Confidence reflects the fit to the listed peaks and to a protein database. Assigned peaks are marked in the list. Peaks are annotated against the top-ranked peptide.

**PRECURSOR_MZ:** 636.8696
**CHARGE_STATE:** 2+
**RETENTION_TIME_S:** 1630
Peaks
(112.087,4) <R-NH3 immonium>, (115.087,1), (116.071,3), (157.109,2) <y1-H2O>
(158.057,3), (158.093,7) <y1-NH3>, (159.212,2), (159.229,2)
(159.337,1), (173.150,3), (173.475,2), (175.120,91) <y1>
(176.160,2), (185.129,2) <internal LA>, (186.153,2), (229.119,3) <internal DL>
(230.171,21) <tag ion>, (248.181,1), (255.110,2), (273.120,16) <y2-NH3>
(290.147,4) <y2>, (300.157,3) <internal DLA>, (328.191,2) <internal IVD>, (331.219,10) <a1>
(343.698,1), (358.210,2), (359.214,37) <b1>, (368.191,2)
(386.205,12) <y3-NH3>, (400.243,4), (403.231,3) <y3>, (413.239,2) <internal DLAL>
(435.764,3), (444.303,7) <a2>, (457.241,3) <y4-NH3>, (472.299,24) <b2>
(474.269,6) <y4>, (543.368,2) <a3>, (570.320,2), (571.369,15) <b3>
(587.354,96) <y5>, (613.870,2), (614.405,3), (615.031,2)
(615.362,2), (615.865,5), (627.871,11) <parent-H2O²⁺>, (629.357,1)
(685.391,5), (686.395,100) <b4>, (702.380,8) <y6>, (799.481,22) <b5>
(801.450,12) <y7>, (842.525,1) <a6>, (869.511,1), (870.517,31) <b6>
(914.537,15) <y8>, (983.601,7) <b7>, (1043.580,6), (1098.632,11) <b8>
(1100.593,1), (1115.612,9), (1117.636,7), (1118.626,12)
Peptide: [TMT6plex]-EIVDLALDR
Confidence: 0.99
Mods: a TMT 6/10/11-plex tag on the N-terminus | Monoisotopic mass: 1271.7288 Da | Precursor error: -3.3 ppm | Bonds covered: 8 of 8 | Observed mass: 1271.725 Da | Order taken from the database: none

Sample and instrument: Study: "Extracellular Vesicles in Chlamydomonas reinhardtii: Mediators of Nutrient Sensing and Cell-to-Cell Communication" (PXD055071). Sample: Chlamydomonas reinhardtii. Sample details: material: extracellular vesicles from culture medium. Cleaved with trypsin. Fragmentation by HCD; spectra measured on Orbitrap Fusion.